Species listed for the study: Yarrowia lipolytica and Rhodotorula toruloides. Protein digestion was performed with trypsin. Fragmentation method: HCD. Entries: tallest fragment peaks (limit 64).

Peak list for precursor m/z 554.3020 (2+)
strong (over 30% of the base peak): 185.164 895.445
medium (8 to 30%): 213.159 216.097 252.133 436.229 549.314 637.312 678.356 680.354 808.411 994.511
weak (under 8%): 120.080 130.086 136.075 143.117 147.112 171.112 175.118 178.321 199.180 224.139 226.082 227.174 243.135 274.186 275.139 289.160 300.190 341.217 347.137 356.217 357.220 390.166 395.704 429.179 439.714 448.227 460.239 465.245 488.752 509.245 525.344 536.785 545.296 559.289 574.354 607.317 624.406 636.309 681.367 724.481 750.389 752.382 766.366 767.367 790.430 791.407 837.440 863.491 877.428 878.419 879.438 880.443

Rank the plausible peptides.
IVSQMLFNR
Assignment confidence: 0.99
Competing matches: none close

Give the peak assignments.
| m/z | ion |
|---|---|
| 895.45 | y7 |
| 185.16 | a2 |
| 680.35 | y5 |
| 213.16 | b2 |
| 549.31 | y4 |
| 994.51 | y8 |
| 436.23 | y3 |
| 808.41 | y6 |
| 216.10 | SQ internal |
| 878.42 | y7-NH3 |
| 175.12 | y1 |
| 545.30 | p-H2O++ |
| 120.08 | Imm-F |
| 300.19 | b3 |
| 439.71 | y7-NH3++ |
| 289.16 | y2 |
| 347.14 | SQM internal |
| 559.29 | b5 |
| 488.75 | y8-H2O++ |
| 448.23 | y7++ |
| 877.43 | y7-H2O |